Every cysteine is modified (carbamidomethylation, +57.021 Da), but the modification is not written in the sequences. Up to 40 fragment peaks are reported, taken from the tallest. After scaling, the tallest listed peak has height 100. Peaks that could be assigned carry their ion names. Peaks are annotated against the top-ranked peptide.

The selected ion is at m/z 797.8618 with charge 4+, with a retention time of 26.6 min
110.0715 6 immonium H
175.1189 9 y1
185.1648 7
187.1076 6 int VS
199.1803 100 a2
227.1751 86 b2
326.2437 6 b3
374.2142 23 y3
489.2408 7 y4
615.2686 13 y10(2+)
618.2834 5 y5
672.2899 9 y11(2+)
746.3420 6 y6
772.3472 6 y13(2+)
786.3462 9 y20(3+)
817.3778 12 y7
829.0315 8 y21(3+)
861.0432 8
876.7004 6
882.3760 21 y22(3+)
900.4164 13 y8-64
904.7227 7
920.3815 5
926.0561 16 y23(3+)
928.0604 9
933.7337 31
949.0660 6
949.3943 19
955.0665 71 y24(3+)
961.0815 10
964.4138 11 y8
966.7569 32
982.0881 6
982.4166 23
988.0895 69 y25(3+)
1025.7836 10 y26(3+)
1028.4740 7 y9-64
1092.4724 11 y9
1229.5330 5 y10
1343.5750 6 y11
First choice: LLVSMCQGNRDENQSINHQM(ox)AQEDAQR
Est. probability: 0.99
Modifications: oxidation on M20; Formula: C125H206N44O48S3; Calculated mass: 3187.4193 Da; Error: -0.4 ppm; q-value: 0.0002; Taxon: Homo sapiens; Precursor neutral mass: 3187.418 Da; Residues whose order the peaks leave open: G8-Q14, S15-I16, A25-Q26

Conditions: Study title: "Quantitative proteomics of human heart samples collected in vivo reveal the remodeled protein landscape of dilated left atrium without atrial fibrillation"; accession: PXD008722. The specimen is from Homo sapiens. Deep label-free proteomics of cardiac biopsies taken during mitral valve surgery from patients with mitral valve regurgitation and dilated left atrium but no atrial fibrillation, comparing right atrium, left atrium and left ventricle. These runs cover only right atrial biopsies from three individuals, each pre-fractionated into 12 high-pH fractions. The sample: material: right atrium biopsy; clinical group: mitral valve regurgitation; fraction: 12. Proteins were proteolysed with trypsin. Spectra were acquired by HCD fragmentation; the instrument was Q Exactive.